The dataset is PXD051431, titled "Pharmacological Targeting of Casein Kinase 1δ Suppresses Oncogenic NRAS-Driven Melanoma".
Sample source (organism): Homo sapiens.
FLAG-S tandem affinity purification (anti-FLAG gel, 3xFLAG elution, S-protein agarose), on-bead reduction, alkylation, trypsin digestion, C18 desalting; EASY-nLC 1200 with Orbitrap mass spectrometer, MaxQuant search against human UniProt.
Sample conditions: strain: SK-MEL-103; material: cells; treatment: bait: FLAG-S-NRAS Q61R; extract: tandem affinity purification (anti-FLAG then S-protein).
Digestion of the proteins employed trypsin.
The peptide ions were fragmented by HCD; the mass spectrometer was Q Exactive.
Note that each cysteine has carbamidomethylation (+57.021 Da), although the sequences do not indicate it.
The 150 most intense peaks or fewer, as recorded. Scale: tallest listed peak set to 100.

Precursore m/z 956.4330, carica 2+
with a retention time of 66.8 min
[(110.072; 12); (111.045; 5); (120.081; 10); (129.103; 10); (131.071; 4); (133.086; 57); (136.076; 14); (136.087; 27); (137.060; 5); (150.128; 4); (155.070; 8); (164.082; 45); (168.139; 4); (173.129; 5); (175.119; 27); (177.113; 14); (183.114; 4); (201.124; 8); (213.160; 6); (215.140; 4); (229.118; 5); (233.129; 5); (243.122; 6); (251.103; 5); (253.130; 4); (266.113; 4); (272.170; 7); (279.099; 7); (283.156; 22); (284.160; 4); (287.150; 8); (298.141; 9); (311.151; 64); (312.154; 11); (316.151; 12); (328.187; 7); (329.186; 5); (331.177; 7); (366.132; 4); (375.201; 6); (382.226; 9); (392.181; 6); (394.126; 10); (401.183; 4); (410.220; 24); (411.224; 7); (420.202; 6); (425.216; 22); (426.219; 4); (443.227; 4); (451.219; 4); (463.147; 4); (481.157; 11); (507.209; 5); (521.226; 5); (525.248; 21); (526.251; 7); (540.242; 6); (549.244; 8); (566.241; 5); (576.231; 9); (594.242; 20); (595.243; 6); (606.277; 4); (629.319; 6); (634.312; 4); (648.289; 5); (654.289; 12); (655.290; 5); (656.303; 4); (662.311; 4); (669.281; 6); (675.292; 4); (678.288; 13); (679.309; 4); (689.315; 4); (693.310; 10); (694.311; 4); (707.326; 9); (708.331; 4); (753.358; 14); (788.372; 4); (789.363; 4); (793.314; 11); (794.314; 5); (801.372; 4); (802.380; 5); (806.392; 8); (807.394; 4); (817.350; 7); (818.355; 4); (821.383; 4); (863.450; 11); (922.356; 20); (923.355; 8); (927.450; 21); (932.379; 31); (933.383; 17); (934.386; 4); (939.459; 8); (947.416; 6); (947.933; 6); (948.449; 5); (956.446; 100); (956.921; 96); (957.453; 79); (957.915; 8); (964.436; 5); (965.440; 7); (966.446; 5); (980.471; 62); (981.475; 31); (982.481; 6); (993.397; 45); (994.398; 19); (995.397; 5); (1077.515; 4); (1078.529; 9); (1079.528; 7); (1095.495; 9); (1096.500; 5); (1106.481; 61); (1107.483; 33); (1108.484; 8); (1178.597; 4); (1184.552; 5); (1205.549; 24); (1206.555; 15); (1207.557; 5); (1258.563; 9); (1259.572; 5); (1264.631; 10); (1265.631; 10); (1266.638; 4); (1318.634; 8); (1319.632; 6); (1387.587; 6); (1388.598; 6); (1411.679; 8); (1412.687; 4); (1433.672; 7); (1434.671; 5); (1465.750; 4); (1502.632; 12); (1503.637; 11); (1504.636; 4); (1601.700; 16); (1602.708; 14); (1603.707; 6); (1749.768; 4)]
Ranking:
1. LSDYDLVLAEDEEMNR | 90%
Formula: C80H126N20O32S
Monoisotopic mass: 1910.8568 Da
Mass error: -2.8 ppm
Intensity explained: 28%
Backbone bonds with an ion: 13 of 15
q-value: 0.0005
Order not fixed by the main ion series: L1-S2, M14-N15
Peak annotations: Y immonium 136.076, a2 173.129, y1 175.119, b2-H2O 183.114, b2 201.124, b3-H2O 298.141, b3 316.151, int. DLV 328.187, int. SDY 366.132, int. YDL 392.181, int. DYD 394.126, y3 420.202, int. SDYD 481.157, int. DYDL 507.209, y4 549.244, b5-H2O 576.231, b5 594.242, b5 13C 595.243, y5 678.288, b6-H2O 689.315, b6 707.326, b6 13C 708.331, y6 793.314, y6 13C 794.314, b7 806.392, b7 13C 807.394, y7 922.356, y7 13C 923.355, parent-NH3^2 947.933, y8 993.397, y8 13C 994.398, y8 13C2 995.397, y9 1106.481, y9 13C 1107.483, y9 13C2 1108.484, y10 1205.549, y10 13C 1206.555, y10 13C2 1207.557, y11 1318.634, y11 13C 1319.632, y12 1433.672, y12 13C 1434.671